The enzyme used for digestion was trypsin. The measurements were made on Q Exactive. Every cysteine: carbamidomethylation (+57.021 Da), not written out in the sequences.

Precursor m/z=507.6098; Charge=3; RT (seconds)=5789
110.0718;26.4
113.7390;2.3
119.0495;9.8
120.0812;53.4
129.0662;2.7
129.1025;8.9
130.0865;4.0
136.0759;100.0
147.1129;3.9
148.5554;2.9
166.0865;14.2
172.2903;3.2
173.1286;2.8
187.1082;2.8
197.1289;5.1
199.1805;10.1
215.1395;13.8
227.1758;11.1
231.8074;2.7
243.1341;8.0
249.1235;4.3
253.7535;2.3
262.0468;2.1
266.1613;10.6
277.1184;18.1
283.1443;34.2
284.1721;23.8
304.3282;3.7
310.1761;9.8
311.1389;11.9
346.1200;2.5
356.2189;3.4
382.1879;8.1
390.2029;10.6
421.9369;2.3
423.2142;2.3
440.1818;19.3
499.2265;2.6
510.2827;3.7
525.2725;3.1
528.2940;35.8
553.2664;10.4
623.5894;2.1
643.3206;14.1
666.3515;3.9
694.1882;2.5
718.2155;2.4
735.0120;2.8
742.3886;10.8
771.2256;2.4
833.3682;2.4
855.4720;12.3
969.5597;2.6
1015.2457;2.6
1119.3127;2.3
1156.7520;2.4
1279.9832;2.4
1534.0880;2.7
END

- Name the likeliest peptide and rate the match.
  1. YFEIILVDPFHK (confidence 0.99)

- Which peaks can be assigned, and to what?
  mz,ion
136.0759,imm Y
120.0812,imm F
528.2940,y4+
283.1443,a2+
110.0718,imm H
284.1721,y2+
440.1818,b3+
277.1184,internal-FE
643.3206,y5+
215.1395,internal-EI-CO
855.4720,y7+
311.1389,b2+
227.1758,internal-II
742.3886,y6+
266.1613,y2-H2O+
390.2029,internal-FEI
553.2664,b4+
199.1805,internal-II-CO
129.1025,y1-H2O+
382.1879,internal-PFH
243.1341,internal-EI
249.1235,internal-FE-CO
130.0865,y1-NH3+
666.3515,b5+
147.1129,y1+
510.2827,y4-H2O+
356.2189,internal-EII
525.2725,a4+

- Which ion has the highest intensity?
  The m/z 136.0759 peak is imm Y, meaning the immonium ion of tyrosine.

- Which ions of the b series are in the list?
  b2, b3, b4 and b5.

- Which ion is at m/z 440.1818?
  Identity of m/z 440.1818: b3+ - the first 3 residues (YFE), charge 1+.